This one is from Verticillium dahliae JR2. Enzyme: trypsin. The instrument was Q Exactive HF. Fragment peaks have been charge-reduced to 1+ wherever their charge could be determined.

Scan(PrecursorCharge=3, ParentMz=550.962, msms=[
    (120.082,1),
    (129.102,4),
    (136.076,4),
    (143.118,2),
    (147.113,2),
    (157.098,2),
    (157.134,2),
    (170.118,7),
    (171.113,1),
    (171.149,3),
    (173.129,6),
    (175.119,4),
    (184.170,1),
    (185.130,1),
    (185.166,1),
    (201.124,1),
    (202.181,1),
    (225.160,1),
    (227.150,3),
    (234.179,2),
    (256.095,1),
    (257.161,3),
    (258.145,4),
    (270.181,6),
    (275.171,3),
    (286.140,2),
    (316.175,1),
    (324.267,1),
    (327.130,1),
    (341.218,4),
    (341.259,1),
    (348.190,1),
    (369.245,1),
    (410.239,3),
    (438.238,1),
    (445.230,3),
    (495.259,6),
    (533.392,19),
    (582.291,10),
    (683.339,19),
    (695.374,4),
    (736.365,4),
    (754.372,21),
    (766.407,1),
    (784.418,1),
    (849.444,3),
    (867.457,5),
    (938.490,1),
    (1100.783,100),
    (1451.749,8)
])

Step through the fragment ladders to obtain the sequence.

The precursor at m/z 550.962, charge 3+, has a neutral mass of 1649.864 Da.

Reading from the C-terminal end, the y series starts at water plus a proton (19.018):
y1 147.113: +128.095 = K
y2 275.171: +128.058 = Q
y3 438.238: +163.067 = Y
y4 495.259: +57.021 = G
y5 582.291: +87.032 = S
y6 683.339: +101.048 = T
y7 754.372: +71.033 = A
y8 867.457: +113.085 = L/I
y9 938.490: +71.033 = A
End of the y ladder to MH+: 712.38 = a stretch that the mass alone does not identify

b-ion series, N-terminus onward, starting at 1.007 (a proton):
b ion 157.098: +156.091 = maybe R, or G + V; order not shown
b ion 270.181: +113.083 = L/I
b ion 369.245: +99.064 = V
b ion 784.418: +415.173 = a stretch that the mass alone does not identify

Joining the ladders at b 369.245 and y 938.490: 344.14 = a stretch that the mass alone does not identify

That gives [156.091 Da]LV[344.14 Da]ALATSGYQK; these steps do not settle the rest. Mass does not tell L from I, so L stands for either.

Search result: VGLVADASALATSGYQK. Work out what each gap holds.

VG weighs 156.090, for the gap of 156.091.
ADAS weighs 344.133, for the gap of 344.14.
The peptide's calculated mass is 1649.862 Da.

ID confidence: 99%
Peak identities: 147.113 [y1 +K]; 275.171 [y2 +Q]; 438.238 [y3 +Y]; 495.259 [y4 +G]; 582.291 [y5 +S]; 683.339 [y6 +T]; 754.372 [y7 +A]; 867.457 [y8 +L]; 938.490 [y9 +A]; 157.098 [b2 +VG]; 270.181 [b3 +L]; 369.245 [b4 +V]; 784.418 [b9]; 257.161 [y2-H2O]; 258.145 [y2-NH3]; 736.365 [y7-H2O]; 849.444 [y8-H2O]; 695.374 [b8-H2O]; 766.407 [b9-H2O]; 129.102 [a2]; 286.140 [internal VAD]; 341.218 [internal GLVA]; 136.076 [Y immonium]